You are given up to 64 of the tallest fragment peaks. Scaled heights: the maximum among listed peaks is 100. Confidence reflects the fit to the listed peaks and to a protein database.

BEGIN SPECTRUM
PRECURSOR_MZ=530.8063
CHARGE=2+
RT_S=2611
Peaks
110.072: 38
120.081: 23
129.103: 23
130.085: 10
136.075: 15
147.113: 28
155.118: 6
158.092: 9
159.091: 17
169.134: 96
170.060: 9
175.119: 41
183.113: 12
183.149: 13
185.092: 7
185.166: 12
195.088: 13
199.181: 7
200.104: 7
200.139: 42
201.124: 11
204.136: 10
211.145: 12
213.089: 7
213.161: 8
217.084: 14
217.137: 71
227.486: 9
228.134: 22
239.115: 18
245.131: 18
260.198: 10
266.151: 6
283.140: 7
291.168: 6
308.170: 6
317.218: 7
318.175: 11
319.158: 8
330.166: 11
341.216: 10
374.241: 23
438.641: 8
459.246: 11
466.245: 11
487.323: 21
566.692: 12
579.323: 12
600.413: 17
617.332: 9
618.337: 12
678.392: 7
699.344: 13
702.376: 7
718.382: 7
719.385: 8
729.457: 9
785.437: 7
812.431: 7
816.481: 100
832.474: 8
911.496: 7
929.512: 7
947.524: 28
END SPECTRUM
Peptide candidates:
1. LMSEILGGIK | very high
Modifications: none
Precursor error: -1.7 ppm
Share of listed intensity explained: 38%
Bonds covered: 9 of 9
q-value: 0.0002
Protein: Multidrug resistance-associated protein 1 (ABCC3, F1N3Y6)
Organism: Bos taurus
Measured neutral mass: 1059.598 Da
Labelled peaks: 129.103 y1-H2O, 130.085 y1-NH3, 147.113 y1, 217.137 a2, 228.134 internal LGG, 245.131 b2, 260.198 y2, 317.218 y3, 330.166 internal SEI, 374.241 y4, 487.323 y5, 600.413 y6, 729.457 y7, 816.481 y8, 929.512 y9-H2O, 947.524 y9

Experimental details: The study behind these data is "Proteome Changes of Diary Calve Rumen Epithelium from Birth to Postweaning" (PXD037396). Derived from Bos taurus. Rumen epithelium ground in liquid nitrogen, lysed in urea buffer, reduced, alkylated, acetone precipitated, trypsin digested and C18 desalted. Label-free nanoLC-MS/MS on a C18 column with a Q Exactive HF, data-dependent top-40 HCD. Digestion of the proteins employed trypsin. Fragmentation by HCD; spectra measured on Q Exactive HF.